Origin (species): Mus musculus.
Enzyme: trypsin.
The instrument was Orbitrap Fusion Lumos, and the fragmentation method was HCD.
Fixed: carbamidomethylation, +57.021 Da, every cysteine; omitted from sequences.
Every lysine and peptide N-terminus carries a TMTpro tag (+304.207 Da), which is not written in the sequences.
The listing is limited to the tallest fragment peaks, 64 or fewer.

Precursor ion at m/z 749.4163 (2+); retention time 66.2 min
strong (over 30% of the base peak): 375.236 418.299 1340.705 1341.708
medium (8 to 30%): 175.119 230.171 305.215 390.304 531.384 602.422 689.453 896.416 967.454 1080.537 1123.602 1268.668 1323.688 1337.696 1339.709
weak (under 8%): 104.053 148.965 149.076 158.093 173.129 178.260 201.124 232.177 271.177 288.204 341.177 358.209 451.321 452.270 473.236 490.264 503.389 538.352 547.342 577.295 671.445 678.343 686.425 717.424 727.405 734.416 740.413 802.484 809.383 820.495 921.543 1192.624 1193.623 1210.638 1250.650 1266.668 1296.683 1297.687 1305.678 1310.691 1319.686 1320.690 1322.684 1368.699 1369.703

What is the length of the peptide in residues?
It contains 11 residues.

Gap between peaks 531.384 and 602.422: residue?
Gap: 71.038 | Match: alanine (A) | Residue mass: 71.037

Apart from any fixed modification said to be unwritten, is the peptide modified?
None.

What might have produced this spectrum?
LIASMTSDSLR - high, 99%

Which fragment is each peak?
104.053 [Imm-M], 158.093 [y1-17], 173.129 [int(SL-28)], 175.119 [y1], 201.124 [int(SL)], 271.177 [y2-17], 288.204 [y2], 305.215 [tag ion], 358.209 [y3-17], 375.236 [y3], 390.304 [a1], 418.299 [b1], 473.236 [y4-17], 490.264 [y4], 503.389 [a2], 531.384 [b2], 577.295 [y5], 602.422 [b3], 671.445 [b4-18], 678.343 [y6], 689.453 [b4], 740.413 [p-18^2], 802.484 [b5-18], 809.383 [y7], 820.495 [b5], 896.416 [y8], 921.543 [b6], 967.454 [y9], 1080.537 [y10], 1123.602 [b8], 1192.624 [b9-18], 1210.638 [b9]

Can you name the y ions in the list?
y1, y2, y3, y4, y5, y6, y7, y8, y9 and y10.

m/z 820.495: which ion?
That's b5 at m/z 820.495, in other words the first 5 residues (LIASM), charge 1+.

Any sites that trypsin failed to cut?
There are none.